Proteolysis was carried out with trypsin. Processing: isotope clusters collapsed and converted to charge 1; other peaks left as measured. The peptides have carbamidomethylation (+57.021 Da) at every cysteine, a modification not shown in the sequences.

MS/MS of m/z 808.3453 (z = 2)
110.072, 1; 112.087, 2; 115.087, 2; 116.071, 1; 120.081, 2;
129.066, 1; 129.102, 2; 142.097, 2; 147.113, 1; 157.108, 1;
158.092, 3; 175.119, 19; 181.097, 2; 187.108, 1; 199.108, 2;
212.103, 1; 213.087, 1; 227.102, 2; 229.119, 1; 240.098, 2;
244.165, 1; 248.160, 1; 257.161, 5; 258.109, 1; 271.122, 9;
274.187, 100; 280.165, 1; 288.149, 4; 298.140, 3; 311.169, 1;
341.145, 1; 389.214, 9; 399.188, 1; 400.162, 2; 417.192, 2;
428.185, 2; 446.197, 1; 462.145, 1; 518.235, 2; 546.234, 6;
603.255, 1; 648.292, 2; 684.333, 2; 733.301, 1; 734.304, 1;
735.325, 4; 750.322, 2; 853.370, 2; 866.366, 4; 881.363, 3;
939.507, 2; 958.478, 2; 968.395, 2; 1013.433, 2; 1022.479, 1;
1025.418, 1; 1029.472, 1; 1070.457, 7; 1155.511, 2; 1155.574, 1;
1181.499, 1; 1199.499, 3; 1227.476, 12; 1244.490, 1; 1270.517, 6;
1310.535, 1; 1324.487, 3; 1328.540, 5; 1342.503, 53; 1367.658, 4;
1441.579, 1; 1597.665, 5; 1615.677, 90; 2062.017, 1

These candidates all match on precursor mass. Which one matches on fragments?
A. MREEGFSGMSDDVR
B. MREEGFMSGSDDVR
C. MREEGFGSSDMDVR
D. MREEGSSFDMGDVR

B: MREEGFMSGSDDVR. Series b and y, matched ions: 17 for A, 21 for B, 16 for C and 14 for D.

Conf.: confident
Annotated peaks:
112.087 → imm. R-NH3
120.081 → imm. F
157.108 → y1-H2O+
158.092 → y1-NH3+
175.119 → y1+
257.161 → y2-NH3+
271.122 → b2-NH3+
274.187 → y2+
288.149 → b2+
389.214 → y3+
400.162 → b3-NH3+
417.192 → b3+
518.235 → a4+
546.234 → b4+
603.255 → b5+
648.292 → y6+
733.301 → b6-NH3+
735.325 → y7+
750.322 → b6+
853.370 → a7+
866.366 → y8+
881.363 → b7+
968.395 → b8+
1013.433 → y9+
1025.418 → b9+
1070.457 → y10+
1181.499 → y11-H2O+
1199.499 → y11+
1227.476 → b11+
1310.535 → y12-H2O+
1324.487 → b12-H2O+
1328.540 → y12+
1342.503 → b12+
1441.579 → b13+
1615.677 → prec+